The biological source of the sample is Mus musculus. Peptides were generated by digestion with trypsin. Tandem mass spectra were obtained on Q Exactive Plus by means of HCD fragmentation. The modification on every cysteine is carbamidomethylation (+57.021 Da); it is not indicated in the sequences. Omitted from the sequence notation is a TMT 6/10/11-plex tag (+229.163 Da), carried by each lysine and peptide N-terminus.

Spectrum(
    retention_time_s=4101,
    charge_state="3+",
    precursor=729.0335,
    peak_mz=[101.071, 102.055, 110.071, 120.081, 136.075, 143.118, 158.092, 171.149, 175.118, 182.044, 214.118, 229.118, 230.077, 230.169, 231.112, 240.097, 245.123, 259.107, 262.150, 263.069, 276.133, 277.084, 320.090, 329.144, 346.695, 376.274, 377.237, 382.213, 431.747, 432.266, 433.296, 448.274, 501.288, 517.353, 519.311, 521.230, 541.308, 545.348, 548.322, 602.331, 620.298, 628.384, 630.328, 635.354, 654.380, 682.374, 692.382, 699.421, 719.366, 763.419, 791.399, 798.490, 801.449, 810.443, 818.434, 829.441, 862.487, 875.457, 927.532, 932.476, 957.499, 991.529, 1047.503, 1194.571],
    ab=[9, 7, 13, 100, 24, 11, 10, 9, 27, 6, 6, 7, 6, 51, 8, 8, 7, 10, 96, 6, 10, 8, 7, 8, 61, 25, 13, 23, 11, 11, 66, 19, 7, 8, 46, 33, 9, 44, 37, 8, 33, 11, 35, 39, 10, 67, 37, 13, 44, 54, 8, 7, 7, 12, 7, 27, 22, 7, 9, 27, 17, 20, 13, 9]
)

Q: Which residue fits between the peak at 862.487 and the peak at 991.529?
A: The gap is 129.042, which matches glutamate (E), residue mass 129.043.

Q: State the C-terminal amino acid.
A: It is arginine (R).

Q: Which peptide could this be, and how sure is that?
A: TTIM(+15.99)AVEFDGGVVVGSDSR [0.99]

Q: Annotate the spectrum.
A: 175.118 [y1], 262.150 [y2], 521.230 [y5], 620.298 [y6], 719.366 [y7], 818.434 [y8], 875.457 [y9], 932.476 [y10], 1047.503 [y11], 1194.571 [y12], 432.266 [b2], 545.348 [b3], 692.382 [b4], 763.419 [b5], 862.487 [b6], 991.529 [b7], 158.092 [y1-NH3], 245.123 [y2-NH3], 628.384 [b4-CH4SO], 699.421 [b5-CH4SO], 798.490 [b6-CH4SO], 927.532 [b7-CH4SO], 517.353 [a3], 214.118 [internal-GGV], 229.118 [internal-VE], 230.077 [internal-DGG], 329.144 [internal-DGGV], 102.055 [Imm-E], 120.081 [Imm-F], 230.169 [tag ion]

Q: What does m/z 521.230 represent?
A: The signal at m/z 521.230 is annotated y5: the last 5 residues (GSDSR), charge 1+.

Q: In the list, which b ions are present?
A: b2, b3, b4, b5, b6 and b7.